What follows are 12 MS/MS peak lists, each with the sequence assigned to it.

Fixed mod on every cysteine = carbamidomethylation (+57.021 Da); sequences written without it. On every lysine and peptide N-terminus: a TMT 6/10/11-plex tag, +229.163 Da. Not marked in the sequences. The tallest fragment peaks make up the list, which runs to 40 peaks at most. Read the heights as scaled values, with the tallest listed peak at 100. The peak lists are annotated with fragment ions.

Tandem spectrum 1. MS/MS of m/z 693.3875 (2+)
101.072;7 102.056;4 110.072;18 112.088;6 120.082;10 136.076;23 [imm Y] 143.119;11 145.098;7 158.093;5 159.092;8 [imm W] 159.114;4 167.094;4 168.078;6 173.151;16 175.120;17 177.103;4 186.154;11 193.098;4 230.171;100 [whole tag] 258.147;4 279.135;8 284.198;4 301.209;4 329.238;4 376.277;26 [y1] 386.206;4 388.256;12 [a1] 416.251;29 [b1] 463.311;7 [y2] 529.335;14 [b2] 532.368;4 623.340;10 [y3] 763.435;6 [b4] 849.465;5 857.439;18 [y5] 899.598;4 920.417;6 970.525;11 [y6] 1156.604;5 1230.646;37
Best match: WIYACSK
Confidence in the match: confident, 98%
Also possible: none
Calculated mass: 1384.7579 Da
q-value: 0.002

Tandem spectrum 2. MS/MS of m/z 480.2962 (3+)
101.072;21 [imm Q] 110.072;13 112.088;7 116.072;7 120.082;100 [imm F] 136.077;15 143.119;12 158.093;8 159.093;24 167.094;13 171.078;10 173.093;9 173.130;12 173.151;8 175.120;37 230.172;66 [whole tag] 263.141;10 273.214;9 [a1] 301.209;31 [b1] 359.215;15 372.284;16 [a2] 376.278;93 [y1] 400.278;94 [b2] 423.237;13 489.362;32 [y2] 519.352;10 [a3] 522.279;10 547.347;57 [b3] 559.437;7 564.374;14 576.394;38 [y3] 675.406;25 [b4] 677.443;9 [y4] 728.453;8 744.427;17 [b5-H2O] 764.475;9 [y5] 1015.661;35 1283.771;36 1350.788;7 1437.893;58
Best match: AVFQSTSIK
Confidence in the match: confident, 99%
Also possible: none
Calculated mass: 1437.8597 Da
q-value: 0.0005

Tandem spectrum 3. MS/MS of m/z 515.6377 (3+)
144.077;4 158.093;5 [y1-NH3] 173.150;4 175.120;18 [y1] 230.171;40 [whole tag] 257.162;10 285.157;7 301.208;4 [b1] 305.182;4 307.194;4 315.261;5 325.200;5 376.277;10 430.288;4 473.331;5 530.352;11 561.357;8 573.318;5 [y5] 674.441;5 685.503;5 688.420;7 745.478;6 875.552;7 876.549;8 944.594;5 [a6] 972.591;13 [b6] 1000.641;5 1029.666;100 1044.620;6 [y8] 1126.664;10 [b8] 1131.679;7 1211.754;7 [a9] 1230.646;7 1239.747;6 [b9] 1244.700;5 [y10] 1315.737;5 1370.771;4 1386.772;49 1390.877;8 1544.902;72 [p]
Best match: AAEGGKPGIMR
Confidence in the match: confident, 99%
Also possible: none
Calculated mass: 1543.8910 Da
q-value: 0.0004

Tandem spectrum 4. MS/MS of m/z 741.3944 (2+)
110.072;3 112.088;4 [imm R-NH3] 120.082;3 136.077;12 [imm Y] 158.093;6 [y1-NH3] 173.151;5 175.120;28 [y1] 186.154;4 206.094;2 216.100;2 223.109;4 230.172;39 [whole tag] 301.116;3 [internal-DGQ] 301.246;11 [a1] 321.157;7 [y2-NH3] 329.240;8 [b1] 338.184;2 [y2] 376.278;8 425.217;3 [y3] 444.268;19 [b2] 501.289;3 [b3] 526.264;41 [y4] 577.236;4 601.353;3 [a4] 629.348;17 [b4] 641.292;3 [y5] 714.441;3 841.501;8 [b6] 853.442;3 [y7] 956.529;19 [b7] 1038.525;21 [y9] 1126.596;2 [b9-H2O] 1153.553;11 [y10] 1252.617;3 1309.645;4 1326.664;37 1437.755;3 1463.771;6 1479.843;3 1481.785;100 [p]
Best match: VDGQLVDTSYR
Confidence in the match: confident, 99%
Also possible: none
Calculated mass: 1480.7725 Da
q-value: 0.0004

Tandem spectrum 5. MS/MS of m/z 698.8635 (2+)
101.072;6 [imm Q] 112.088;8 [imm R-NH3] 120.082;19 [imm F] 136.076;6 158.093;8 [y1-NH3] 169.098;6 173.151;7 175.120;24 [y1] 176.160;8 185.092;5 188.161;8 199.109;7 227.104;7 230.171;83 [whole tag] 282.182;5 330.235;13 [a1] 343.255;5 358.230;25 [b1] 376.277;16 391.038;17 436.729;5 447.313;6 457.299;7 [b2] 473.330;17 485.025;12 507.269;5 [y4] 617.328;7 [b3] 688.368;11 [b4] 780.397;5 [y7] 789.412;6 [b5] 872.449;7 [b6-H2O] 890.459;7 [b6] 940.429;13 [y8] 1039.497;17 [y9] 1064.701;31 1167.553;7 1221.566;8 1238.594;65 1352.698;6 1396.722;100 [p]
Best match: QVCATTFQGR
Confidence in the match: confident, 99%
Also possible: none
Calculated mass: 1395.7132 Da
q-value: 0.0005

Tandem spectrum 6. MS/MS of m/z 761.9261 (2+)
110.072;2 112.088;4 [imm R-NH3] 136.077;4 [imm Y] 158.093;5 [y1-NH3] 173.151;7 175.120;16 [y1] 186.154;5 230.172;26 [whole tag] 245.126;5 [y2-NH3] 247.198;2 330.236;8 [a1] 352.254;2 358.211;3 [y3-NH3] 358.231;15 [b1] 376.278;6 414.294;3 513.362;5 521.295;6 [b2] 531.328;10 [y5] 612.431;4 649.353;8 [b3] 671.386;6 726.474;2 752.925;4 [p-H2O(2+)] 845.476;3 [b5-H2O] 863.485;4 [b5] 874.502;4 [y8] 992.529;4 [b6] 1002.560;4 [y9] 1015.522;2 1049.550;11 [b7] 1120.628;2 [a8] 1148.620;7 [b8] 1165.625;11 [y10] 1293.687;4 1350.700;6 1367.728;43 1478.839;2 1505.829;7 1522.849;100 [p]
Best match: QYQLTEGVISR
Confidence in the match: confident, 99%
Also possible: none
Calculated mass: 1521.8354 Da
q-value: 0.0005

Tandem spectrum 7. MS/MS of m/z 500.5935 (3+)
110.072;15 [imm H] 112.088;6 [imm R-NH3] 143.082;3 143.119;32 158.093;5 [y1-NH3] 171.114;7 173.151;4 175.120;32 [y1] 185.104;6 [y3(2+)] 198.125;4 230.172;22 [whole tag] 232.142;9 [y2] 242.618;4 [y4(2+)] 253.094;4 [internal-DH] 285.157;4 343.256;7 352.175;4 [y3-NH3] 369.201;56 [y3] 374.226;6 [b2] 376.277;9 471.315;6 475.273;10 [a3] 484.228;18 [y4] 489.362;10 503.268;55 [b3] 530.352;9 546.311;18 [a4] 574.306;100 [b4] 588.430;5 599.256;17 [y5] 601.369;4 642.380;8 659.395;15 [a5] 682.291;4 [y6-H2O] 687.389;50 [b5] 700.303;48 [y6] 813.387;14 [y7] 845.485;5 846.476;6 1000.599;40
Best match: SGEALITDDHGR
Confidence in the match: confident, 99%
Also possible: none
Calculated mass: 1498.7579 Da
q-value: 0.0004

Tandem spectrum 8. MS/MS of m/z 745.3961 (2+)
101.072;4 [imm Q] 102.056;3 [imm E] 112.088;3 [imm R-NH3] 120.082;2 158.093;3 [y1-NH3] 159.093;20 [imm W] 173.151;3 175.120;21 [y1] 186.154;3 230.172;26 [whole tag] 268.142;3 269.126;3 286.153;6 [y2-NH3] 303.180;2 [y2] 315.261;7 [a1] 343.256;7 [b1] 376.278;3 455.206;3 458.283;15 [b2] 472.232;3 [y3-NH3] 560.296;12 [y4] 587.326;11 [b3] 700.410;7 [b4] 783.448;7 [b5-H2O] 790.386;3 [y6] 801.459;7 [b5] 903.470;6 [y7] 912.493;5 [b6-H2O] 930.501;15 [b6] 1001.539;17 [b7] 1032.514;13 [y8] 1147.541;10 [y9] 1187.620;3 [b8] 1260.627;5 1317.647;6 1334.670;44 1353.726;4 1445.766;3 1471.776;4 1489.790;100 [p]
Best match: LDELTEAWQR
Confidence in the match: confident, 99%
Also possible: none
Calculated mass: 1488.7775 Da
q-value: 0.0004

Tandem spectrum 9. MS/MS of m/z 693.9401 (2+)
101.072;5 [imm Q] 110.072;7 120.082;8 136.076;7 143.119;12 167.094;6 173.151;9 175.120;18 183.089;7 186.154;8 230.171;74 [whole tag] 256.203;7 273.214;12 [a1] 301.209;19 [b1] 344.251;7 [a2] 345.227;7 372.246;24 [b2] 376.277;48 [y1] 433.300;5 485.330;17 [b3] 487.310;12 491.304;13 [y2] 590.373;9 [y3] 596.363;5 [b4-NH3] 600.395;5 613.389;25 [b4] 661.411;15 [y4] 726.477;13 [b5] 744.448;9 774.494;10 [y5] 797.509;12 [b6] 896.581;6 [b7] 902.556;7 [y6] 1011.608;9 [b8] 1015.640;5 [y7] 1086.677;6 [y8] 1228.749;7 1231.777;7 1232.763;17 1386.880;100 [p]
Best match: AALQLAVDK
Confidence in the match: confident, 99%
Also possible: none
Calculated mass: 1385.8648 Da
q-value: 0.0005

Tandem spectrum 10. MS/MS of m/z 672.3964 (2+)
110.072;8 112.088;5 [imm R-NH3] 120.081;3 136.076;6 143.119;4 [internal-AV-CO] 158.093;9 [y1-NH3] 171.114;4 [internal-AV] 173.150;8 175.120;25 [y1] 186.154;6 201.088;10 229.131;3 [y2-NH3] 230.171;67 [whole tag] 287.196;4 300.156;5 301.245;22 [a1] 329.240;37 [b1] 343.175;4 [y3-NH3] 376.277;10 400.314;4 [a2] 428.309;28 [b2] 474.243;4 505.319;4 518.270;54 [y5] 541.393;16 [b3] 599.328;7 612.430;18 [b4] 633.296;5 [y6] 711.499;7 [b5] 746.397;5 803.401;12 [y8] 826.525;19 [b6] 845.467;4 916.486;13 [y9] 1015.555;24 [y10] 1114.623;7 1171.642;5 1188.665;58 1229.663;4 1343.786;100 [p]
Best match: VVIAVDTGNAR
Confidence in the match: confident, 99%
Also possible: none
Calculated mass: 1342.7772 Da
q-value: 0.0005

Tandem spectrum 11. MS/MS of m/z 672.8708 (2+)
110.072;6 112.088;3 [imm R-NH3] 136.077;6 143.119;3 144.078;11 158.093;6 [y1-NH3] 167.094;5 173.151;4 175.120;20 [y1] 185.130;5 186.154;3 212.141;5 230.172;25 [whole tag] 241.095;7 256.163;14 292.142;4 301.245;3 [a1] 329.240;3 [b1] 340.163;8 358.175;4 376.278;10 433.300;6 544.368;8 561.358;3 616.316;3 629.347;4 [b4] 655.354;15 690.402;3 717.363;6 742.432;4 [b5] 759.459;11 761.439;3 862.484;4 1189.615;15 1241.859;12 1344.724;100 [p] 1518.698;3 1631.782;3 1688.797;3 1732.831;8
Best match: VNGELLEADR
Confidence in the match: probable, 90%
Also possible: none
Calculated mass: 1343.7248 Da
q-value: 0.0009

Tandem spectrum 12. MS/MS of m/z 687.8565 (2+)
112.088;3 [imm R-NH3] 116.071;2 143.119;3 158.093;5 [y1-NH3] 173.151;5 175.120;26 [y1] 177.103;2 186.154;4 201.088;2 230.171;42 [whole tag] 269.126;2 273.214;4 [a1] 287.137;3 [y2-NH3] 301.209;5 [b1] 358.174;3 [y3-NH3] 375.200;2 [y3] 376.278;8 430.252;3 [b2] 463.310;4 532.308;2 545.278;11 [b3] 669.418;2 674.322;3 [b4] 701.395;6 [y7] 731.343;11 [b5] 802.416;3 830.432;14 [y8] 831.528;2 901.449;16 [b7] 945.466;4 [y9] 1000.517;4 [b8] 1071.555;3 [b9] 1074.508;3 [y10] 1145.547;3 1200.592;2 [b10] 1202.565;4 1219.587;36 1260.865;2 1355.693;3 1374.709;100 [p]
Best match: AEDEGVAVAER
Confidence in the match: confident, 99%
Also possible: none
Calculated mass: 1373.6990 Da
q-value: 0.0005

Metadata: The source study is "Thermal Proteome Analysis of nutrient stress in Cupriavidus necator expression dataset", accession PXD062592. The sample analysed here came from Cupriavidus necator H16. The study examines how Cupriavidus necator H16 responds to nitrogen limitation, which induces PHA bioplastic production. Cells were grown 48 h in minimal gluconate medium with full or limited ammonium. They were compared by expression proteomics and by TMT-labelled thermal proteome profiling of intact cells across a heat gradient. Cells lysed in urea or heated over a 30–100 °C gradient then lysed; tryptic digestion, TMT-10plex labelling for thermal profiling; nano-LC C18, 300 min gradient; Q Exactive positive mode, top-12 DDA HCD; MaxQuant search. Enzyme used for proteolysis: trypsin. Measurements were performed with Q Exactive as the instrument. Where isotope peaks gave a fragment's charge, it was converted to its singly charged m/z.